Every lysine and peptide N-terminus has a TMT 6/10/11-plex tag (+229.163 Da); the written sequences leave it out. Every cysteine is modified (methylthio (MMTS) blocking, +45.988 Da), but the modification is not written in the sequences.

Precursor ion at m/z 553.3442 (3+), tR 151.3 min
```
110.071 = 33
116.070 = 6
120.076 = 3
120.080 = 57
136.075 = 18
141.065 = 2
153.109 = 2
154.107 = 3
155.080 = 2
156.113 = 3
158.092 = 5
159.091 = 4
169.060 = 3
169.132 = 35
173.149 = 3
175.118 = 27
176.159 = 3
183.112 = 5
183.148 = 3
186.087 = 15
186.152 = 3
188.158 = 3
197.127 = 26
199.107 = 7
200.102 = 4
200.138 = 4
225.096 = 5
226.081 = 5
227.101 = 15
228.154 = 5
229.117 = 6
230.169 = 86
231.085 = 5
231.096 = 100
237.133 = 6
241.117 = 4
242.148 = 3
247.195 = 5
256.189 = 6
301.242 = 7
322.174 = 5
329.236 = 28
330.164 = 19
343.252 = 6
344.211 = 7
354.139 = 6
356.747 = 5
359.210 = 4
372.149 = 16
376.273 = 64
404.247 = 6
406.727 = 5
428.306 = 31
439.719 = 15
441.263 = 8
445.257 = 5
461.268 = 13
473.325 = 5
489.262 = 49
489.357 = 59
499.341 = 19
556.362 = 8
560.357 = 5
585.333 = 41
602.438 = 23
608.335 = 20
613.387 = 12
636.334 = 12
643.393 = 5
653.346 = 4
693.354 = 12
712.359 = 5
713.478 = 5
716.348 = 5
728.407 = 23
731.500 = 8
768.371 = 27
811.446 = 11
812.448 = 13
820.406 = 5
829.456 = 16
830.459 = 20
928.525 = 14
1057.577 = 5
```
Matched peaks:
376.273: y1 +K
489.357: y2 +L
602.438: y3 +I
329.236: b1 +V
428.306: b2 +V
499.341: b3 +A
613.387: b4 +N
728.407: b5 +D
829.456: b6 +T
928.525: b7 +V
713.478: y4-NH3
811.446: b6-H2O
301.242: a1
230.169: intact tag
Sequence: VVANDTVQILK
Confidence in the match: secure
PTMs: only the fixed ones
Formula: C69[13C]8H134N16[15N]2O21
Theoretical neutral mass: 1657.0180 Da
Precursor error: -4.4 ppm
Explained intensity: 33%
Backbone bonds with an ion: 10 of 10
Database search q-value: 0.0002
Precursor neutral mass: 1657.011 Da
Order not fixed by the main ion series: none

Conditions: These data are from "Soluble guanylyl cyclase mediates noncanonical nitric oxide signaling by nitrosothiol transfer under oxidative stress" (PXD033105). Species listed for the study: Mus musculus and Rattus norvegicus. Cleaved with trypsin. Spectrometer: Q Exactive HF.